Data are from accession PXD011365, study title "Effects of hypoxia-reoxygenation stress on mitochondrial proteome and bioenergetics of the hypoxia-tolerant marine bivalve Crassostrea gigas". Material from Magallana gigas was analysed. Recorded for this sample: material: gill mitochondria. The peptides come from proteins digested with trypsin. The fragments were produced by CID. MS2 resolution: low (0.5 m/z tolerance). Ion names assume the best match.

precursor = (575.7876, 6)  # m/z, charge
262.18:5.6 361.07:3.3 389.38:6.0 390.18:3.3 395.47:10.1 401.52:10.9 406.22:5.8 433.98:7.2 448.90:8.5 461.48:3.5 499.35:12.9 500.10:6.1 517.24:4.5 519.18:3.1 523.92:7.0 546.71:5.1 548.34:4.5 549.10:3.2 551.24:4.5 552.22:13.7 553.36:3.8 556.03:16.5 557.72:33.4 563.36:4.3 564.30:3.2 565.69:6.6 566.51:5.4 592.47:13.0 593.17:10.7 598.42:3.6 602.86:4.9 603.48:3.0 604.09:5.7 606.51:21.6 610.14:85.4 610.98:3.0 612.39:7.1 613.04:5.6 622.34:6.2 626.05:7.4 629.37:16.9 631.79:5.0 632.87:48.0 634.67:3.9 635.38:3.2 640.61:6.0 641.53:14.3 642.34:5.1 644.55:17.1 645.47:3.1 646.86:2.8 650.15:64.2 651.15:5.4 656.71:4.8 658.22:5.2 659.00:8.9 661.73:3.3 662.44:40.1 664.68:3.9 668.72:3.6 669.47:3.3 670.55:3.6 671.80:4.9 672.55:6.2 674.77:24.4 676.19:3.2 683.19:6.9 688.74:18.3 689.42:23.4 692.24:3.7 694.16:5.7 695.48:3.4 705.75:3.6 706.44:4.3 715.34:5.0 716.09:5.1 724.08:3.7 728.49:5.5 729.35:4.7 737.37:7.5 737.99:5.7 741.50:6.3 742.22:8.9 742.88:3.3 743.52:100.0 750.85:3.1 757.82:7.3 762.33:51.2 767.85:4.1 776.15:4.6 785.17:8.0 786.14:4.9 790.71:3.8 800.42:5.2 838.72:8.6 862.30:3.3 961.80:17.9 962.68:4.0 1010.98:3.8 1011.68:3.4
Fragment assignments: y7++ = 448.90, y8++ = 499.35, y9++ = 592.47, y10++ = 650.15, y17+++ = 688.74, y18+++ = 743.52, b4 = 406.22, b11++ = 556.03, b18++ = 961.80, b18+++ or y5-NH3 = 641.53
Potential peptides:
1) SGFNPQHVADGLYGNHLNVMDWTTHELIKR, probability 0.98
Chemical formula: C153H229N45O45S | Theoretical neutral mass: 3448.6735 Da | Bonds covered: 9 of 29 | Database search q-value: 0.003 | Protein: Methanethiol oxidase (CGI_10018510, K1QI40) | Organism: Magallana gigas | Precursor neutral mass: 3448.682 Da